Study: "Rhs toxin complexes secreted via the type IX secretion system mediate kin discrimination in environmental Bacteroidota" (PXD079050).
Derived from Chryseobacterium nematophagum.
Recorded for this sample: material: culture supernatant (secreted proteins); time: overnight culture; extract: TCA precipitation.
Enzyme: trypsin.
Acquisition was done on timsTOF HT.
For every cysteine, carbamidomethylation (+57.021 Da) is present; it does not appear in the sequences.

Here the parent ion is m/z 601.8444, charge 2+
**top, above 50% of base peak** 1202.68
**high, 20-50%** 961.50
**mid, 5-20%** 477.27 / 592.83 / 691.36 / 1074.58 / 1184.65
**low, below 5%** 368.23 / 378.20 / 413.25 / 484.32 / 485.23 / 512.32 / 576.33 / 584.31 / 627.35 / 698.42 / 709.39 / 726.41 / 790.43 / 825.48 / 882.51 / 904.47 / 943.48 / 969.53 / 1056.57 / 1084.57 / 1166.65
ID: KLGNVDVVGSSK
ID confidence: 99%
Precursor error: +6.3 ppm
Matched intensity: 90%
Bonds covered: 11 of 11
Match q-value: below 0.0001
From protein: Phosphoserine aminotransferase (serC, A0A3M7LCU4)
Position in protein: 112-123
Taxon: Chryseobacterium nematophagum
Residues the ladder does not order: none
Labelled peaks: 378.20 y(4); 477.27 y(5); 576.33 y(6); 691.36 y(7); 790.43 y(8); 904.47 y(9); 961.50 y(10); 1074.58 y(11); 413.25 b(4); 512.32 b(5); 627.35 b(6); 726.41 b(7); 825.48 b(8); 882.51 b(9); 969.53 b(10); 1056.57 b(11); 943.48 y(10)-H2O; 709.39 b(7)-NH3; 698.42 a(7); 592.83 precursor-H2O++; 1202.68 precursor